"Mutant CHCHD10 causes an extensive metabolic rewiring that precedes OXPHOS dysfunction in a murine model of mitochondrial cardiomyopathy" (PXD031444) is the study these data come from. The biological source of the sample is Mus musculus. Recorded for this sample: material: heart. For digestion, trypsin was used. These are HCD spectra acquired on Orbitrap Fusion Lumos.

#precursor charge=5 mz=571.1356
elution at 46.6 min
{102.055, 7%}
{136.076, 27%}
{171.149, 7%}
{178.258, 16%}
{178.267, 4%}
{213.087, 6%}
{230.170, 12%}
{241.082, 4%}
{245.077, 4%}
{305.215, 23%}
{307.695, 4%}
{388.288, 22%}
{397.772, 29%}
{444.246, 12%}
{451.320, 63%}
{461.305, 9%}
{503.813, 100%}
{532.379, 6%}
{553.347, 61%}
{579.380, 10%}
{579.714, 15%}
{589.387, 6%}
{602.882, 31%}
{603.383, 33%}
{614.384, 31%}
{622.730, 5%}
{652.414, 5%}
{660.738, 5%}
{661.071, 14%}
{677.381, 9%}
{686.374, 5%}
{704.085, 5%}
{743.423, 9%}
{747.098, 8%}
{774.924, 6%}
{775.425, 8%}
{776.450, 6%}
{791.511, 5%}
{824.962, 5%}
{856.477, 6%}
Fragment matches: y1 (451.320); y2 (614.384); y2++ (307.695); y3 (743.423); y7++ (774.924); b2++ (397.772); b4++ (503.813); b5++ (553.347); b6++ (602.882); b7++ (652.414); b8+++ (579.380); b10+++ (660.738); int(PD) (213.087); int(ED) (245.077); int(VK(+304.21)) (532.379); int(K(+304.21)ED) (677.381); int(VK(+304.21)ED) (776.450); immonium E (102.055); immonium Y (136.076); cleaved tag (305.215); b8+++ isotope (579.714); b6++ isotope (603.383); y7++ isotope (775.425)
Candidates, best first:
#1 (+304.21)-GK(+304.21)PDVVVK(+304.21)EDEEYK(+304.21) 99%
PTMs: a TMTpro tag on the N-terminus, a TMTpro tag on K2, a TMTpro tag on K8 and a TMTpro tag on K14; Molecular formula: C104[13C]28H215N21[15N]8O38; Theoretical neutral mass: 2850.6485 Da; Precursor error: -2.4 ppm; Explained intensity: 77%; Bonds covered: 10 of 13; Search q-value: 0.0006; Protein match: Acetyl-CoA acetyltransferase, mitochondrial (Acat1, Q8QZT1); Location: 241-254; Stretches of unproven order: G1-K2, P3-D4, E9-D10